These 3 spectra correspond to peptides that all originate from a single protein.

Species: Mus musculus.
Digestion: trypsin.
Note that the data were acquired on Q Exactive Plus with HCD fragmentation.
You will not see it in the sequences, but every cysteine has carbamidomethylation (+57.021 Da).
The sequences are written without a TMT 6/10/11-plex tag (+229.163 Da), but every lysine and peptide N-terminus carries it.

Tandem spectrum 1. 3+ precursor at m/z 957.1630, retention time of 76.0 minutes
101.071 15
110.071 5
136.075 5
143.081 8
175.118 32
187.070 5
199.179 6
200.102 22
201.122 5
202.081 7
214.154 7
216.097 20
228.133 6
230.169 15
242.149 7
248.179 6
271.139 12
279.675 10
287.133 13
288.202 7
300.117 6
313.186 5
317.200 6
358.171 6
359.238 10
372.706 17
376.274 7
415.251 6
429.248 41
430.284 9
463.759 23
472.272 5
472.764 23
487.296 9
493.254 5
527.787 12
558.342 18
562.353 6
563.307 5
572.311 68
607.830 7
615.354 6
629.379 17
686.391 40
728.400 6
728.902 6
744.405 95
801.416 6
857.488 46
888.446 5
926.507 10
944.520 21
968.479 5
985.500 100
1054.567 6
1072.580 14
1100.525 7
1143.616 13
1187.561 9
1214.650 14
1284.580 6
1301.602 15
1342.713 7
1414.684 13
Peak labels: 101.071 immonium Q | 143.081 int(AA) | 175.118 y(1) | 187.070 int(AD) | 200.102 int(QA) | 201.122 int(IS) | 202.081 int(NS) | 214.154 int(LQ-CO) | 216.097 int(SQ) | 228.133 int(IN) | 230.169 cleaved tag | 242.149 int(LQ) | 271.139 int(QAA) | 287.133 int(SQA) | 288.202 y(2) | 300.117 int(SDP) | 313.186 int(LQA) | 317.200 b(1) | 358.171 int(SQAA) | 359.238 y(3) | 430.284 b(2) | 487.296 y(4) | 493.254 y(9)++ | 558.342 b(3) | 615.354 y(5) | 629.379 b(4) | 686.391 y(6) | 744.405 b(5) | 801.416 y(7) | 857.488 b(6) | 888.446 y(8) | 926.507 b(7)-H2O | 944.520 b(7) | 968.479 y(9)-NH3 | 985.500 y(9) | 1054.567 b(8)-H2O | 1072.580 b(8) | 1100.525 y(10) | 1143.616 b(9) | 1187.561 y(11) | 1214.650 b(10) | 1284.580 y(12)-NH3 | 1301.602 y(12) | 1342.713 b(11) | 1414.684 y(13)
Best match: SLQADISQAAQIINSDPSDAQQALR
Match probability: 99%

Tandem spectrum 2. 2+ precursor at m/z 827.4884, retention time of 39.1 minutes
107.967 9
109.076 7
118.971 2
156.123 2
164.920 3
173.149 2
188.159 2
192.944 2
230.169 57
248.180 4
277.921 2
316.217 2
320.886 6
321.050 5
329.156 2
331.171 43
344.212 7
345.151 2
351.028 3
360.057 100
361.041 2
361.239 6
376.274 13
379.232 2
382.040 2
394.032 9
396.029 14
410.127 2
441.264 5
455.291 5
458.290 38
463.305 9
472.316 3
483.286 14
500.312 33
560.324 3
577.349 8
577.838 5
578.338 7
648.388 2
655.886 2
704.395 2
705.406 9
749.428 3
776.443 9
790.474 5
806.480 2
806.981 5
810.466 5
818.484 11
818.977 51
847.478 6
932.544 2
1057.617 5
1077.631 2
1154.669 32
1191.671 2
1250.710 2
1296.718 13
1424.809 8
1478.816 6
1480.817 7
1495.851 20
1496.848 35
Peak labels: 230.169 cleaved tag | 316.217 a(1) | 344.212 b(1) | 376.274 y(1) | 379.232 int(PPLA) | 463.305 y(2) | 472.316 a(2) | 483.286 b(2)-NH3 | 500.312 b(2) | 560.324 y(3)-NH3 | 577.349 y(3) | 577.838 y(10)++ | 578.338 y(10)++ isotope | 648.388 y(4) | 655.886 y(11)++ | 705.406 y(5) | 776.443 y(6) | 790.474 b(5)-NH3 | 818.484 parent-H2O++ | 818.977 parent-NH3++ | 847.478 y(7) | 932.544 b(7)-NH3 | 1057.617 y(9) | 1077.631 b(9) | 1154.669 y(10) | 1191.671 b(10)
Best match: NRPPLAAGANSK
Match probability: 99%

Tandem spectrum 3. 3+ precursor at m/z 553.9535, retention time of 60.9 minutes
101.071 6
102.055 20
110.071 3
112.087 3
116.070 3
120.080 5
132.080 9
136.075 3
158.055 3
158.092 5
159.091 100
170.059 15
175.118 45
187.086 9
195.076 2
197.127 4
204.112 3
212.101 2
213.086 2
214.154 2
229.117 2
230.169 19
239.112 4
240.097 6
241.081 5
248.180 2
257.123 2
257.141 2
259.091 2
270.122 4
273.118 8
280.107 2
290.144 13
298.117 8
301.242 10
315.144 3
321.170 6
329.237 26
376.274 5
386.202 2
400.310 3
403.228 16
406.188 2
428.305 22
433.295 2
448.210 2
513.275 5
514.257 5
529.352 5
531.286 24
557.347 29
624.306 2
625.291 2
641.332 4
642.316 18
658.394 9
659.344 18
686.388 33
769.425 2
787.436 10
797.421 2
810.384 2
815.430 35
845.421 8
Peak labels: 101.071 immonium Q | 102.055 immonium E | 112.087 immonium R-NH3 | 158.092 y(1)-NH3 | 159.091 immonium W | 175.118 y(1) | 229.117 int(VE) | 230.169 cleaved tag | 241.081 int(EE-H2O) | 257.123 int(QQ) | 257.141 y(4)-H2O++ | 259.091 int(EE) | 273.118 y(2)-NH3 | 290.144 y(2) | 301.242 a(1) | 315.144 int(WQ) | 321.170 y(5)-H2O++ | 329.237 b(1) | 386.202 y(3)-NH3 | 400.310 a(2) | 403.228 y(3) | 428.305 b(2) | 513.275 y(4)-H2O | 514.257 y(4)-NH3 | 529.352 a(3) | 531.286 y(4) | 557.347 b(3) | 641.332 y(5)-H2O | 642.316 y(5)-NH3 | 658.394 a(4) | 659.344 y(5) | 686.388 b(4) | 787.436 a(5) | 797.421 b(5)-H2O | 815.430 b(5) | 845.421 y(6)
Best match: VVEEEWQQIDR
Match probability: 99%

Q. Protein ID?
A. Lamina-associated polypeptide 2, isoforms alpha/zeta (Tmpo, Q61033).

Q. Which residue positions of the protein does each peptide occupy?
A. NRPPLAAGANSK (49-60), VVEEEWQQIDR (500-510), SLQADISQAAQIINSDPSDAQQALR (591-615).

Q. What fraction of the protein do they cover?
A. They cover 48 of 693 residues (7%).